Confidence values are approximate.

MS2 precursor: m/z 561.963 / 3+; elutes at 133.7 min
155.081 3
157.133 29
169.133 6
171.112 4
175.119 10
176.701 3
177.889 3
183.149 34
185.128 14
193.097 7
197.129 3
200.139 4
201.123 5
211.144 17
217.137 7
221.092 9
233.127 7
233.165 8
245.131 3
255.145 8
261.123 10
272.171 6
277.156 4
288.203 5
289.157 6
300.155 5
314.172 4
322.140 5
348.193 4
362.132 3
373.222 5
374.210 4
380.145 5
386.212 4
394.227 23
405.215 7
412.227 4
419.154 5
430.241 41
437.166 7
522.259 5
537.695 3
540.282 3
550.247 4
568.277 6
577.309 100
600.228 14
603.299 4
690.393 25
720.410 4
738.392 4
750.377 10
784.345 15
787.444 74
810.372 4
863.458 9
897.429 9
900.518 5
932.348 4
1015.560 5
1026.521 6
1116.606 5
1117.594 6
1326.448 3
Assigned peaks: 157.133 [a2], 175.119 [y1], 183.149 [internal IP-CO], 185.128 [b2], 193.097 [internal YG-CO], 211.144 [internal IP], 221.092 [internal YG], 255.145 [y2-NH3], 272.171 [y2], 277.156 [internal LY], 289.157 [y5²⁺], 322.140 [internal GYT], 348.193 [b3], 362.132 [internal YTD-H2O], 373.222 [y3], 380.145 [internal YTD], 394.227 [y7²⁺], 405.215 [b4], 412.227 [y4-H2O], 430.241 [y4], 437.166 [internal GYTD], 540.282 [a5], 568.277 [b5], 577.309 [y5], 690.393 [y6], 750.377 [y13²⁺], 784.345 [b7], 787.444 [y7], 897.429 [b8], 900.518 [y8], 1015.560 [y9], 1116.606 [y10]
First choice: ALYGYTDIPIFGTPR
Probability: 99%
PTMs: none; Calculated mass: 1682.8668 Da; Intensity explained: 76%; Bond coverage: 13 of 14; Taxon: Aquifex aeolicus; Observed mass: 1682.867 Da

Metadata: Organism of origin: Aquifex aeolicus. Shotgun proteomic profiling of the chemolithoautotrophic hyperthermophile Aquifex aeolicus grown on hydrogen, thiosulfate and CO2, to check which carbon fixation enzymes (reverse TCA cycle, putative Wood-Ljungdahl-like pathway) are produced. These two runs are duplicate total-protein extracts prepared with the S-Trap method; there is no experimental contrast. Conditions of this sample: strain: VF5; material: cells; medium: SME mineral medium with H2/CO2 and thiosulfate; time: late exponential phase; extract: soluble fraction. The proteins were cleaved with trypsin. Instrument used: Q Exactive. Fragmentation used: HCD.